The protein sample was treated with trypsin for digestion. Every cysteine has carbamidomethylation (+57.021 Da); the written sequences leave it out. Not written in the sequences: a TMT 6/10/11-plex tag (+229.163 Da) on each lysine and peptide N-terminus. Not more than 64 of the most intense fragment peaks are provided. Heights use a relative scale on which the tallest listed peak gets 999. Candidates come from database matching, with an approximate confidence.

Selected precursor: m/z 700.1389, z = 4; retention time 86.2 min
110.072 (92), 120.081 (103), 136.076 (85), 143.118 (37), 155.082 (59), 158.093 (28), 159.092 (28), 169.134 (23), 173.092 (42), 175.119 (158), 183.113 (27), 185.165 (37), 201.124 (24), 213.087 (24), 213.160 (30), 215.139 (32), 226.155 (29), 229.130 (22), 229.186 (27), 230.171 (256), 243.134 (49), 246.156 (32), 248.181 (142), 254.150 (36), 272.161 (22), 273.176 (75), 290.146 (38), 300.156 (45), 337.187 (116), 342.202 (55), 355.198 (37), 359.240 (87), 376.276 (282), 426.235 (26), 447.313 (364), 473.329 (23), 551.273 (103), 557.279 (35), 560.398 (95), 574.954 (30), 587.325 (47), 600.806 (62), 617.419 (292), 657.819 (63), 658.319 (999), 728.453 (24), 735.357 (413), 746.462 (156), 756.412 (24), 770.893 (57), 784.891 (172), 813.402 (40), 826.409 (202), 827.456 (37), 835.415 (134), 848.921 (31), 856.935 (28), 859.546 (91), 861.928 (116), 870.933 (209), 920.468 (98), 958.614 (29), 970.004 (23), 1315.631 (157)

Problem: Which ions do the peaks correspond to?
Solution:
| m/z | ion |
|---|---|
| 376.276 | y1 |
| 447.313 | y2 |
| 560.398 | y3 |
| 617.419 | y4 |
| 746.462 | y5 |
| 859.546 | y6 |
| 958.614 | y7 |
| 551.273 | b7++ |
| 600.806 | b8++ |
| 1315.631 | b9 |
| 658.319 | b9++ |
| 735.357 | b11++ |
| 784.891 | b12++ |
| 835.415 | b13++ |
| 870.933 | b14++ |
| 920.468 | b15++ |
| 970.004 | b16++ |
| 728.453 | y5-H2O |
| 826.409 | b13-H2O++ |
| 861.928 | b14-H2O++ |
| 155.082 | PG internal |
| 173.092 | TA internal |
| 183.113 | VT-H2O internal |
| 185.165 | VL-CO internal |
| 201.124 | VT internal |
| 213.087 | DP internal |
| 213.160 | VL internal |
| 215.139 | LE-CO internal |
| 243.134 | LE internal |
| 254.150 | PGV internal |
| 272.161 | VTA internal |
| 300.156 | LEG internal |
| 342.202 | VLE internal |
| 355.198 | PGVT internal |
| 426.235 | PGVTA internal |
| 120.081 | immonium F |
| 136.076 | immonium Y |
| 230.171 | tag ion |

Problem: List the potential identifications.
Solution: RSGTYFCVDPGVTAVVLEGLAK
Confidence in the match: very high, 99%

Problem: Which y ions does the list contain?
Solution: y1, y2, y3, y4, y5, y6 and y7.